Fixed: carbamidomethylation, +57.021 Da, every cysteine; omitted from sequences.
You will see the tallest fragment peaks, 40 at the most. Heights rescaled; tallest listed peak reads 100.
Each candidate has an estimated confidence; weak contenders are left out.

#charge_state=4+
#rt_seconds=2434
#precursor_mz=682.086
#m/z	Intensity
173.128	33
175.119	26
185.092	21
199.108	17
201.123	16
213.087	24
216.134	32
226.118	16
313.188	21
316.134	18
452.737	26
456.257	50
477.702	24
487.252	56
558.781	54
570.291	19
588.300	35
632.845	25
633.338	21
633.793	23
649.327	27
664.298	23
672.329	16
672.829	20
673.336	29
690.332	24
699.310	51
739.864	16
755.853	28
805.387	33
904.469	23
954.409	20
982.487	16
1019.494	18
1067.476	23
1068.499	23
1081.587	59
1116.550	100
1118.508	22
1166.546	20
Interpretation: MPSKPGEDFEHAALVPDTSKTPQDK, 0.90
Mods: none; Molecular formula: C118H185N31O41S; Calculated mass: 2724.3065 Da; Explained intensity: 54%; Backbone bonds with an ion: 9 of 24
Identified fragments: 487.252 -> y4, 588.300 -> y5, 904.469 -> y8, 452.737 -> y8(2+), 1019.494 -> y9, 1116.550 -> y10, 558.781 -> y10(2+), 649.327 -> y24(4+), 316.134 -> b3, 699.310 -> b13(2+), 755.853 -> b14(2+), 805.387 -> b15(2+), 570.291 -> y5-H2O, 185.092 -> internal PS, 199.108 -> internal TP, 213.087 -> internal PD, 216.134 -> internal SK, 226.118 -> internal PQ, 313.188 -> internal PSK

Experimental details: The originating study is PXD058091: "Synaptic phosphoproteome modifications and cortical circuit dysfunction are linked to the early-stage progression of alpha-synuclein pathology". organism=Mus musculus. Protease for the digest: trypsin. Mass spectrometer: Orbitrap Fusion Lumos. Fragmentation method: HCD.